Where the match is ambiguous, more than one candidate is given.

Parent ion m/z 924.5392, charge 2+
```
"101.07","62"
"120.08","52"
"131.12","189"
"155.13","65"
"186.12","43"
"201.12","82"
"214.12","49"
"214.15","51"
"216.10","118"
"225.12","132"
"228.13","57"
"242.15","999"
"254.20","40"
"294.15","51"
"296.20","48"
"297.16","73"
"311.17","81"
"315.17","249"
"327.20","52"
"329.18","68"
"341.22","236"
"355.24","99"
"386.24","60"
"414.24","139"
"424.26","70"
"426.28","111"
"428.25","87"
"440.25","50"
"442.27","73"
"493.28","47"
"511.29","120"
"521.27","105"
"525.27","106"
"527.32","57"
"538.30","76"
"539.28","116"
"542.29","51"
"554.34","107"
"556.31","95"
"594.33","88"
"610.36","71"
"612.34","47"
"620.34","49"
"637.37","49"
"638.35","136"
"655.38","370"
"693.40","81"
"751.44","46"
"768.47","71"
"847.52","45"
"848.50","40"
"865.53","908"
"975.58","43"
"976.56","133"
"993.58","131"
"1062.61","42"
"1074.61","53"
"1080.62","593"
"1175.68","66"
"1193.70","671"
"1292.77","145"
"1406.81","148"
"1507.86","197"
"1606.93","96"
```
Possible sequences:
1. LQVTNVLSQPLTQATVK[Label:13C(6)15N(2)]	almost certain
Mods: a heavy SILAC label on K17
Elemental formula: C75[13C]6H142N20[15N]2O26
Monoisotopic mass: 1847.0608 Da
Precursor mass error: +1.7 ppm
Bonds covered: 15 of 16
Neutral mass: 1847.064 Da
Ion assignments:
```
"101.07","62" (imm(Q))
"120.08","52" (unknown)
"131.12","189" (unknown)
"155.13","65" (y1+)
"186.12","43" (internal-NV-CO)
"201.12","82" (internal-VT)
"214.12","49" (internal-NV)
"214.15","51" (a2+)
"216.10","118" (internal-TN)
"225.12","132" (b2-NH3+)
"228.13","57" (internal-QV)
"242.15","999" (b2+)
"254.20","40" (y2+)
"294.15","51" (unknown)
"296.20","48" (unknown)
"297.16","73" (internal-VTN-H2O)
"311.17","81" (internal-QVT-H2O)
"315.17","249" (internal-VTN)
"327.20","52" (internal-NVL)
"329.18","68" (internal-QVT)
"341.22","236" (b3+)
"355.24","99" (y3+)
"386.24","60" (unknown)
"414.24","139" (internal-VTNV)
"424.26","70" (b4-H2O+)
"426.28","111" (y4+)
"428.25","87" (internal-TNVL)
"440.25","50" (internal-QPLT)
"442.27","73" (b4+)
"493.28","47" (unknown)
"511.29","120" (internal-PLTQA)
"521.27","105" (unknown)
"525.27","106" (unknown)
"527.32","57" (unknown)
"538.30","76" (b5-H2O+)
"539.28","116" (b5-NH3+)
"542.29","51" (unknown)
"554.34","107" (y5+)
"556.31","95" (b5+)
"594.33","88" (unknown)
"610.36","71" (unknown)
"612.34","47" (internal-PLTQAT)
"620.34","49" (unknown)
"637.37","49" (b6-H2O+)
"638.35","136" (b6-NH3+)
"655.38","370" (b6+)
"693.40","81" (unknown)
"751.44","46" (b7-NH3+)
"768.47","71" (b7+)
"847.52","45" (y8-H2O+)
"848.50","40" (y8-NH3+)
"865.53","908" (y8+)
"975.58","43" (y9-H2O+)
"976.56","133" (y9-NH3+)
"993.58","131" (y9+)
"1062.61","42" (unknown)
"1074.61","53" (unknown)
"1080.62","593" (b10+)
"1175.68","66" (b11-H2O+)
"1193.70","671" (b11+)
"1292.77","145" (y12+)
"1406.81","148" (y13+)
"1507.86","197" (y14+)
"1606.93","96" (y15+)
```

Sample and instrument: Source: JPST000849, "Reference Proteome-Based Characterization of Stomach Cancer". The origin of the sample is Homo sapiens. Sample conditions: strain: MKN-74; material: cells; health: stomach cancer; fraction: fraction 7. Digestion enzyme: trypsin. Acquired on Q Exactive with HCD.